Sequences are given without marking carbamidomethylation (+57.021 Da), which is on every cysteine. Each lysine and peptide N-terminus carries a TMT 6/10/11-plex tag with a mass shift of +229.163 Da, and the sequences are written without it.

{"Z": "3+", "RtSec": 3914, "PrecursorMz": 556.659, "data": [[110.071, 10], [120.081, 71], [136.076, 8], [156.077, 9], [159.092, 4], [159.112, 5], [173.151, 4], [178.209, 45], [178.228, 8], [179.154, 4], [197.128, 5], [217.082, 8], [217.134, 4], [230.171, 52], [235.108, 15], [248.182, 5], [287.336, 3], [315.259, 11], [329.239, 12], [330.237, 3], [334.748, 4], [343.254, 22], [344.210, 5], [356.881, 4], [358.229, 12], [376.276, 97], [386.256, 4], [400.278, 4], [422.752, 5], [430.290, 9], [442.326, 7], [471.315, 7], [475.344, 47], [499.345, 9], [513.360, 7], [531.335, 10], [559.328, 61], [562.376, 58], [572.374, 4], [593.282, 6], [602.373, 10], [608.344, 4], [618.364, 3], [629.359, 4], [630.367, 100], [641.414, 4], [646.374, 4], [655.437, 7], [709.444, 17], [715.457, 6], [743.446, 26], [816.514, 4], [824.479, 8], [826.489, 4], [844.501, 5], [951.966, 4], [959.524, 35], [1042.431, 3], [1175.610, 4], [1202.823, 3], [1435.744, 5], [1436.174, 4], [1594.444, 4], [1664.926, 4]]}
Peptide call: LSEALTDFSVK
Probability: 0.99
Chemical formula: C70[13C]8H128N14[15N]2O23
Theoretical neutral mass: 1666.9547 Da
Explained intensity: 72%
Bonds covered: 10 of 10
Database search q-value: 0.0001
Protein: Plasma protease C1 inhibitor (Serping1, P97290)
Species: Mus musculus
Order not fixed by the main ion series: none
Fragment matches:
y1 376.28
y2 475.34
y3 562.38
y4 709.44
y5 824.48
b1 343.25
b2 430.29
b3 559.33
b4 630.37
b5 743.45
b6 844.50
b7 959.52
b6-18 826.49
b9-18 1175.61
a1 315.26
a3 531.34
a4 602.37
a5 715.46
int SE 217.08
int FS 235.11
imm(F) 120.08
whole tag 230.17

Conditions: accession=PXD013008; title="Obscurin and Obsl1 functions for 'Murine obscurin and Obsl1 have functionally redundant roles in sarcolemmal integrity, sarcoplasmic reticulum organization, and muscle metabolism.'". The sample material stems from Mus musculus. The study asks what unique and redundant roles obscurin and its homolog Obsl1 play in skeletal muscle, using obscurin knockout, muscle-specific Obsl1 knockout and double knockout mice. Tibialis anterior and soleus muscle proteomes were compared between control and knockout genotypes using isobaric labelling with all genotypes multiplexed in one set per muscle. Recorded for this sample: run type: fraction series; material: soleus muscle. The proteins were cleaved with trypsin. Acquisition details: instrument LTQ Orbitrap Elite, fragmentation HCD.